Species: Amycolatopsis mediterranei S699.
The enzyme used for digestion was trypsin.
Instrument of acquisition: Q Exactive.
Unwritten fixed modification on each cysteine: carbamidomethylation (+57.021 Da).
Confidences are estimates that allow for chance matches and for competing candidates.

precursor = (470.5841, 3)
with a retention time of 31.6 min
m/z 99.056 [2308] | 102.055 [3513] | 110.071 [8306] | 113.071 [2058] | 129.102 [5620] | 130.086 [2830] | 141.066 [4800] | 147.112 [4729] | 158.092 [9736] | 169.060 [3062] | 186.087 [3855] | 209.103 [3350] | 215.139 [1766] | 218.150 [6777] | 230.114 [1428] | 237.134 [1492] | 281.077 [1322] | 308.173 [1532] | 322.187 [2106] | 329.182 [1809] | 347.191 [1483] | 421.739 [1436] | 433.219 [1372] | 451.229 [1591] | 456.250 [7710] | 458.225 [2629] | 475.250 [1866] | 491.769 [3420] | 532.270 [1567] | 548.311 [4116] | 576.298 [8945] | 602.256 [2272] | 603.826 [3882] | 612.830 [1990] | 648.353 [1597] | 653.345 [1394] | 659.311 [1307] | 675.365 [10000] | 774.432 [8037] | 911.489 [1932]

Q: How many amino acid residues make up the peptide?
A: It has 13 residues.

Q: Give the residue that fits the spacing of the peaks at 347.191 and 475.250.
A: For a gap of 128.059, the match is glutamine (Q), with residue mass 128.059.

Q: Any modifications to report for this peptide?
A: No modification to report.

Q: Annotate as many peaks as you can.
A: 102.055: Imm-E; 110.071: Imm-H; 129.102: y1-H2O; 130.086: y1-NH3; 147.112: y1; 158.092: a2; 169.060: b2-NH3; 186.087: b2; 209.103: AH internal; 218.150: y2; 230.114: TQ internal; 237.134: HV internal; 308.173: AHV internal; 322.187: LAH internal; 329.182: y3-H2O; 347.191: y3; 451.229: ELAH internal; 456.250: y8++; 458.225: y4-NH3; 475.250: y4; 491.769: y9++; 548.311: y10++; 576.298: y5; 603.826: y11-H2O++; 612.830: y11++; 648.353: y12++; 675.365: y6; 774.432: y7; 911.489: y8

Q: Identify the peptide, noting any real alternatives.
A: NAELAHVVTQEAK (confidence 99%)

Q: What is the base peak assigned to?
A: Peak m/z 675.365 -> y6: the last 6 residues (VTQEAK), charge 1+.

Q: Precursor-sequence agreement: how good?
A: A theoretical m/z of 470.5843 puts the error at -0.4 ppm.

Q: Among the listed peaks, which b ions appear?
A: b2.